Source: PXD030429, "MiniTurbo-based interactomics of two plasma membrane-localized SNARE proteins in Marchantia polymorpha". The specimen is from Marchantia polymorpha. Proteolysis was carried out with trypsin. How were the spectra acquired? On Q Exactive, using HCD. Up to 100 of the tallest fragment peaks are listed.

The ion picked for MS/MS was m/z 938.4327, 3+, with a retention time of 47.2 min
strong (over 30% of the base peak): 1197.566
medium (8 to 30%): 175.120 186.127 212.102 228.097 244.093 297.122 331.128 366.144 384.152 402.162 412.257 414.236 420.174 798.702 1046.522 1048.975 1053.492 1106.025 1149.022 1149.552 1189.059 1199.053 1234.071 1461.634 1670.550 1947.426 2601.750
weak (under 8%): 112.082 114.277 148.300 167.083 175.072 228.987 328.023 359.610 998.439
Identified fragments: 175.120 [y(1) +R] | 1046.522 [y(9)] | 998.439 [y(18)++] | 1048.975 [y(19)++ +T] | 1149.022 [y(21)++ +SL] | 1197.566 [y(22)++ +P] | 175.072 [b(2) +SS] | 420.174 [b(5) +SSA] | 1189.059 [y(22)-NH3++] | 244.093 [b(3)-H2O] | 331.128 [b(4)-H2O] | 402.162 [b(5)-H2O]
First choice: SSSSAPSLTESNSSSRSDGPVEPTYQR, probability 90%
Intensity explained: 45%; Cleavages seen: 7 of 26; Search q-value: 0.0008; Taxon: Marchantia polymorpha; Observed mass: 2812.276 Da; Residues whose order the peaks leave open: S3-A5, S7-L8, E10-D18, G19-Q26